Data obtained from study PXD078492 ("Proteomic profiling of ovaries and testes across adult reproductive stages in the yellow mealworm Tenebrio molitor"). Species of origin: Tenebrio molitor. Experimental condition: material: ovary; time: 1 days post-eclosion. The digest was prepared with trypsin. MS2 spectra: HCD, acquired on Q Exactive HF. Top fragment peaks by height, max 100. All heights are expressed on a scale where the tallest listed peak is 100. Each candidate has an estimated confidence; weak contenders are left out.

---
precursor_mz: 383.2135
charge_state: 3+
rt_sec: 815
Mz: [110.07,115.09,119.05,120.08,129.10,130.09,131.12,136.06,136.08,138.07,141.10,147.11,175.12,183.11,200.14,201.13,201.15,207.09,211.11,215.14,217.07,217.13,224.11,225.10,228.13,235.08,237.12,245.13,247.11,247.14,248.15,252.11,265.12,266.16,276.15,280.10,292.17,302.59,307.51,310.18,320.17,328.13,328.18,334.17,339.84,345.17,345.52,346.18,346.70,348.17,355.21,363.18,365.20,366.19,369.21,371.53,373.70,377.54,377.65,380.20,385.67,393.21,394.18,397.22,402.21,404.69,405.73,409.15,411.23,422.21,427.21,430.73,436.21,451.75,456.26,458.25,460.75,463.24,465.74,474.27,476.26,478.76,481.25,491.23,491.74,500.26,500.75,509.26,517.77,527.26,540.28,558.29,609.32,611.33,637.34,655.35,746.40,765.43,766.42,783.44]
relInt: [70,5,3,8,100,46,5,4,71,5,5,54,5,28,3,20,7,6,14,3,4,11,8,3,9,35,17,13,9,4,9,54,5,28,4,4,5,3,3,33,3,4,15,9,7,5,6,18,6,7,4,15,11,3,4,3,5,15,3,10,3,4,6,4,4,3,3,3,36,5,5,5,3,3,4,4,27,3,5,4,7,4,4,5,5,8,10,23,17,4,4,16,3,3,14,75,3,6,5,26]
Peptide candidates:
#1 LNHKPFTYK (firm)
Calculated mass: 1146.6186 Da
Backbone bonds with an ion: 8 of 8
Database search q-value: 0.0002
Measured neutral mass: 1146.619 Da
Order not shown by the fragments: none
Fragment ions: 147.11 is y(1); 310.18 is y(2); 411.23 is y(3); 558.29 is y(4); 655.35 is y(5); 328.18 is y(5)++; 783.44 is y(6); 460.75 is y(7)++; 307.51 is y(7)+++; 517.77 is y(8)++; 345.52 is y(8)+++; 228.13 is b(2); 365.20 is b(3); 369.21 is b(6)++; 129.10 is y(1)-H2O; 130.09 is y(1)-NH3; 292.17 is y(2)-H2O; 393.21 is y(3)-H2O; 540.28 is y(4)-H2O; 637.34 is y(5)-H2O; 765.43 is y(6)-H2O; 766.42 is y(6)-NH3; 451.75 is y(7)-H2O++; 509.26 is y(8)-NH3++; 211.11 is b(2)-NH3; 348.17 is b(3)-NH3; 476.26 is b(4)-NH3; 200.14 is a(2); 377.54 is p-NH3+++; 217.13 is internal-PF-CO; 224.11 is internal-NH-CO; 237.12 is internal-TY-CO; 245.13 is internal-PF; 247.11 is internal-TY-H2O; 252.11 is internal-NH; 265.12 is internal-TY; 266.16 is internal-HK; 380.20 is internal-NHK; 474.27 is internal-KPFT; 110.07 is H immonium; 120.08 is F immonium; 136.08 is Y immonium